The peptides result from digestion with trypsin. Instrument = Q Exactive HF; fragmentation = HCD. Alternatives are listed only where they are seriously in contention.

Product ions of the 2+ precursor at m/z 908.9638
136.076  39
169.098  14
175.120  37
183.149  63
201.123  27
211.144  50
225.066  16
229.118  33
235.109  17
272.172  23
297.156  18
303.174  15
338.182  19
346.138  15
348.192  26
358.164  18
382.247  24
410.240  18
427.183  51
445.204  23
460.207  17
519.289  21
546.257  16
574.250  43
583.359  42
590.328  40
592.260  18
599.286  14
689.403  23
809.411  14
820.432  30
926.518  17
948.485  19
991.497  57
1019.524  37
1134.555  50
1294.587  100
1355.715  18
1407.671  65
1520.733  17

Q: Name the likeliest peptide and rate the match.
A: AGAPILC[Carbamidomethyl]DAQMVASGVTR [very likely, 90%]

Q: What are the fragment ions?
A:
| m/z | ion |
|---|---|
| 169.098 | int AP |
| 175.120 | y1 |
| 183.149 | int PI-CO |
| 201.123 | int VT |
| 211.144 | int PI |
| 297.156 | b4 |
| 382.247 | a5 |
| 410.240 | b5 |
| 519.289 | y5 |
| 590.328 | y6 |
| 599.286 | int PILC[Carbamidomethyl]D |
| 689.403 | y7 |
| 809.411 | y15 2+ |
| 820.432 | y8 |
| 948.485 | y9 |
| 1019.524 | y10 |
| 1134.555 | y11 |
| 1294.587 | y12 |
| 1407.671 | y13 |
| 1520.733 | y14 |

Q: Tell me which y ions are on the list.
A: y1, y5, y6, y7, y8, y9, y10, y11, y12, y13, y14 and y15.

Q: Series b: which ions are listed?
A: b4 and b5.

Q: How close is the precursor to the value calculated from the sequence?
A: Error +8.8 ppm vs. calculated m/z 908.9558.